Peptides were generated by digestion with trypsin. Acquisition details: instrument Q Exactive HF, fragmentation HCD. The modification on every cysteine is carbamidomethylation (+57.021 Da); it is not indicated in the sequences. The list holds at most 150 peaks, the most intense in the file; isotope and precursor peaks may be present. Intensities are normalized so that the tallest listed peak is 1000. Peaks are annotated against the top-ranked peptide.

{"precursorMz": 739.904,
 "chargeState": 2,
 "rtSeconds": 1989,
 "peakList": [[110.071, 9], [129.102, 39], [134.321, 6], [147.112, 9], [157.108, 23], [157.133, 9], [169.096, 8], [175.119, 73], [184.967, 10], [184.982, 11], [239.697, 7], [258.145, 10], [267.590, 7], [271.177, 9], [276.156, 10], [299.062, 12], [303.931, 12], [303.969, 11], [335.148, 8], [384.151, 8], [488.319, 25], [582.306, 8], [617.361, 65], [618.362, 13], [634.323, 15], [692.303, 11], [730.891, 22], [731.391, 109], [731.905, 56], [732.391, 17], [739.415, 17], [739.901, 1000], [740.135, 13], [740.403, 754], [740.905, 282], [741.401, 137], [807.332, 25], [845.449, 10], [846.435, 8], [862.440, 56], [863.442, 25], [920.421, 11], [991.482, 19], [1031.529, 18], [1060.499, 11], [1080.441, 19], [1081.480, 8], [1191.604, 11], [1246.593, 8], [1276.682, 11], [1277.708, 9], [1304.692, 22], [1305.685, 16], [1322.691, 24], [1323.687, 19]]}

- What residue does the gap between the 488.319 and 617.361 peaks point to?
  It works out to 129.042, which fits glutamate (E) (residue mass 129.043).

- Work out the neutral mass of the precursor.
  1477.793 Da; that is (m/z − 1.00728) times 2.

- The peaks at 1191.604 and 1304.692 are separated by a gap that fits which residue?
  Subtraction gives 113.088, which matches the residue mass of leucine or isoleucine (L/I) (113.084).

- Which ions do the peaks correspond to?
  157.108: y1-H2O+
175.119: y1+
271.177: y2-NH3+
488.319: y4+
617.361: y5+
618.362: y5+ 13C
634.323: b5+
730.891: p-H2O++
731.391: p-NH3++
739.901: p++
740.403: p++ 13C
740.905: p++ 13C2
741.401: p++ 13C3
862.440: b7+
863.442: b7+ 13C
991.482: b8+
1031.529: y9+
1060.499: b9-H2O+
1191.604: b10+
1276.682: a11+
1304.692: b11+
1305.685: b11+ 13C
1322.691: y11+
1323.687: y11+ 13C

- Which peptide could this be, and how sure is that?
    RYKGELDESLLR (0.99)